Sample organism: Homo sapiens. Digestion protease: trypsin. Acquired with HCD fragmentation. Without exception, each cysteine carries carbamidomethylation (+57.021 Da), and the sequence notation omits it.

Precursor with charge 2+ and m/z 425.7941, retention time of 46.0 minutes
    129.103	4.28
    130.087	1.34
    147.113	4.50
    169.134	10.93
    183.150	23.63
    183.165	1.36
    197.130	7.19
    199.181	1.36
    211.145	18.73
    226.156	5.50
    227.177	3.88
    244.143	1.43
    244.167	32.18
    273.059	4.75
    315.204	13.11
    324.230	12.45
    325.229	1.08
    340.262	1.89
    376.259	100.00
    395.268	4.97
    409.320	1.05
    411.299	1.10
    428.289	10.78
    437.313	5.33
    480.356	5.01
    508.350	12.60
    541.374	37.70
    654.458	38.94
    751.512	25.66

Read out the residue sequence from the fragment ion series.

Given a precursor m/z of 425.7941 and a charge of 2+, the neutral mass equals 849.574 Da.

Reading the y ions from the C-terminus, with water plus a proton (19.018) as the start:
y1 147.113: +128.095 = K
y2 244.167: +97.054 = P
y3 315.204: +71.037 = A
y4 428.289: +113.085 = L/I
y5 541.374: +113.085 = L/I
y6 654.458: +113.084 = L/I
y7 751.512: +97.054 = P
What remains between the final y ion and the whole peptide (MH+)? 99.07 = V

The peptide assignment is VPLLLAPK, for which the calculated mass is 849.569 Da. These steps cannot tell L from I.

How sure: 99%
Ion assignments:
  129.103 y(1)-H2O
  130.087 y(1)-NH3
  147.113 y(1)
  169.134 a(2)
  183.150 internal PL-CO
  197.130 b(2)
  199.181 internal LL-CO
  211.145 internal PL
  226.156 y(2)-H2O
  227.177 internal LL
  244.167 y(2)
  315.204 y(3)
  324.230 internal PLL
  340.262 internal LLL
  376.259 y(7)^2
  395.268 internal LLAP
  411.299 internal LLLA
  428.289 y(4)
  437.313 internal PLLL
  508.350 internal PLLLA
  541.374 y(5)
  654.458 y(6)
  751.512 y(7)